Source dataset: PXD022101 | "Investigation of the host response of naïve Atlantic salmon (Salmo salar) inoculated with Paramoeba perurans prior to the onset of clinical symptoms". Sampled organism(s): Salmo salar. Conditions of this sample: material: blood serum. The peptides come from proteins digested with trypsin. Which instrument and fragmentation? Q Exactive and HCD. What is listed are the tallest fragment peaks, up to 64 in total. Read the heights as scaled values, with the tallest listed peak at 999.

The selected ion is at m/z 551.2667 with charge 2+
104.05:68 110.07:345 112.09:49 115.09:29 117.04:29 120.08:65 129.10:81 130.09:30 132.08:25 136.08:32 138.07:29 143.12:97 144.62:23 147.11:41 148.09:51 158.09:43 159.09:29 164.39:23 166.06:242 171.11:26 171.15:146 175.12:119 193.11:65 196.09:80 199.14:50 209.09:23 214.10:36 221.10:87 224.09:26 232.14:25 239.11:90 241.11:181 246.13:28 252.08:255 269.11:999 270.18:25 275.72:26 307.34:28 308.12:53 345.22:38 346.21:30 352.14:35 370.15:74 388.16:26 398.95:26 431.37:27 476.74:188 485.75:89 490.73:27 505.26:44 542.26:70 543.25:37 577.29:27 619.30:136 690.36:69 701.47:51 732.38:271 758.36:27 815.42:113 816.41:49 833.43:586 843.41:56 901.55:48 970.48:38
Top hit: MHTLNC(cam)LGR, 99%
Elemental formula: C44H76N16O13S2
Calculated monoisotopic mass: 1100.5219 Da
Precursor mass error: -2.8 ppm
Matched intensity: 65%
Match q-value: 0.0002
Source protein: Complement component C7 (CO7, B5X0R1)
Protein's organism: Salmo salar
Order not shown by the fragments: none
Ion assignments:
104.05 68 Imm-M
110.07 345 Imm-H
112.09 49 Imm-R-NH3
115.09 29 none
117.04 29 none
120.08 65 none
129.10 81 none
130.09 30 none
132.08 25 none
136.08 32 none
138.07 29 none
143.12 97 int. LG-CO
144.62 23 none
147.11 41 none
148.09 51 none
158.09 43 y1-NH3+
159.09 29 none
164.39 23 none
166.06 242 none
171.11 26 int. LG
171.15 146 none
175.12 119 y1+
193.11 65 none
196.09 80 none
199.14 50 none
209.09 23 none
214.10 36 none
221.10 87 int. HT-H2O
224.09 26 none
232.14 25 y2+
239.11 90 int. HT
241.11 181 a2+
246.13 28 none
252.08 255 none
269.11 999 b2+
270.18 25 none
275.72 26 none
307.34 28 none
308.12 53 none
345.22 38 y3+
346.21 30 none
352.14 35 b3-H2O+
370.15 74 b3+
388.16 26 int. LNC(cam)
398.95 26 none
431.37 27 none
476.74 188 y8-H2O++
485.75 89 y8++
490.73 27 none
505.26 44 y4+
542.26 70 prec-H2O++
543.25 37 none
577.29 27 none
619.30 136 y5+
690.36 69 none
701.47 51 none
732.38 271 y6+
758.36 27 none
815.42 113 y7-H2O+
816.41 49 none
833.43 586 y7+
843.41 56 none
901.55 48 none
970.48 38 y8+